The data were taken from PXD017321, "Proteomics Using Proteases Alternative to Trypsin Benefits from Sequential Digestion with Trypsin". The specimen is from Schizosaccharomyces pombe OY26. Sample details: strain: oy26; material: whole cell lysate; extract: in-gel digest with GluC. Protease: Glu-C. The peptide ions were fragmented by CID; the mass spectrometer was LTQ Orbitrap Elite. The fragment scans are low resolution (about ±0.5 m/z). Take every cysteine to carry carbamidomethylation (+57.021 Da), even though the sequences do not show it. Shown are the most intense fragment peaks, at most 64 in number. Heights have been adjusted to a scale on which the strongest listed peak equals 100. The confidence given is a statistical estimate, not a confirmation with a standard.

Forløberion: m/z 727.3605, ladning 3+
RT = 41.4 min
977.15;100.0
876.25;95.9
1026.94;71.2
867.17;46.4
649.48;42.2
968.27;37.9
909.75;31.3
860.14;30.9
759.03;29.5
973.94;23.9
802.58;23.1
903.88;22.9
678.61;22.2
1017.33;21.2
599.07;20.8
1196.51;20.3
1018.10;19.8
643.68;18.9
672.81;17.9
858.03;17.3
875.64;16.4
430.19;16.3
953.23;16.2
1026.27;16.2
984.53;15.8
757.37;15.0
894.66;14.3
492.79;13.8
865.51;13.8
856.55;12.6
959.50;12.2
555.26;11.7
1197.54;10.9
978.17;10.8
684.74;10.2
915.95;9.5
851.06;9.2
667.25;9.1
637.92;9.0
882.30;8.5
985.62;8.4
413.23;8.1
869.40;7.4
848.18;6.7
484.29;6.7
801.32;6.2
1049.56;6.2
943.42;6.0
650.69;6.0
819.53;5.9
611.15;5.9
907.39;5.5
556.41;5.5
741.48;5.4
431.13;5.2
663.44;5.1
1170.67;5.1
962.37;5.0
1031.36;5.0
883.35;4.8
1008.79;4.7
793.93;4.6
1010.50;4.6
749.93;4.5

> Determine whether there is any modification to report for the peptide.
No, none.

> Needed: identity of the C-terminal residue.
E, that is, glutamate.

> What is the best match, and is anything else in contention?
KVSDIRLGDGEKKSSETDSE (secure)

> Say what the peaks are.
{"y6": 667.25, "y8 +KS": 882.30, "y9 +K": 1010.50, "y11 +GE": 1196.51, "y11++": 599.07, "y14++ +LGD": 741.48, "y15++ +R": 819.53, "y16++ +I": 876.25, "y18++ +SD": 977.15, "y19++ +V": 1026.94, "b4": 430.19, "b8": 869.40, "b9 +D": 984.53, "b9++": 492.79, "b11 +GE": 1170.67, "b14++ +KKS": 757.37, "b16++ +SE": 865.51, "b17++ +T": 915.95, "b18++ +D": 973.94, "b18+++": 649.48, "b4-NH3": 413.23, "b16-H2O++": 856.55, "y13++ or y19+++": 684.74, "b4 M+1": 431.13, "y8 M+1": 883.35, "b9 M+1": 985.62, "y11 M+1": 1197.54}

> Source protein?
Probable RNA-binding protein sce3 (sce3, O14369), residues 334 to 353.

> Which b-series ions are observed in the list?
b4, b8, b9, b11, b14, b16, b17 and b18.

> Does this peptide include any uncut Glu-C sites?
The peptide has 2, after E11 and E16.